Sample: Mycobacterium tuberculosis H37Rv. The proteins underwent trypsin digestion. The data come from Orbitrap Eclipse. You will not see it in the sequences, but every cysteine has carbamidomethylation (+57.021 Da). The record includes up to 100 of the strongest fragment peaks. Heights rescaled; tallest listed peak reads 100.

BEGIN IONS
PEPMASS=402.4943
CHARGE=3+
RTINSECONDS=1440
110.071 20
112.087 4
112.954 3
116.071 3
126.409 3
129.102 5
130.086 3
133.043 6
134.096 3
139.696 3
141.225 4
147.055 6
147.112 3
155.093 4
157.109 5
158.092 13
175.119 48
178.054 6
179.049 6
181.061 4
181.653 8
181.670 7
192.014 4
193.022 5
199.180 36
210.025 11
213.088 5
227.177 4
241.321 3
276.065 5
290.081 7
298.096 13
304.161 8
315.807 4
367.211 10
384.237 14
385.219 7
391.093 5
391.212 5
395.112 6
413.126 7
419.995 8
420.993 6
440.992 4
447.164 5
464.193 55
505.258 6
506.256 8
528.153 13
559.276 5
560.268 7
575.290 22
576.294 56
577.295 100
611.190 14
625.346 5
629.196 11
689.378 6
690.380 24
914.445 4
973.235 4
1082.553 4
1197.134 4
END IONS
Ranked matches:
1) HCDDTICER: 0.99
Calculated monoisotopic mass: 1204.4601 Da | Mass error: +0.8 ppm | Explained intensity: 34% | Organism: Mycobacterium tuberculosis
Fragment assignments:
- imm. H, 110.07
- imm. R-NH3, 112.09
- imm. C(cam), 133.04
- y1-H2O, 157.11
- y1-NH3, 158.09
- y1, 175.12
- b2, 298.10
- y2, 304.16
- int(CDD), 391.09
- b3-H2O, 395.11
- b3, 413.13
- y3-NH3, 447.16
- y3, 464.19
- b4, 528.15
- y4-H2O, 559.28
- b5-H2O, 611.19
- b5, 629.20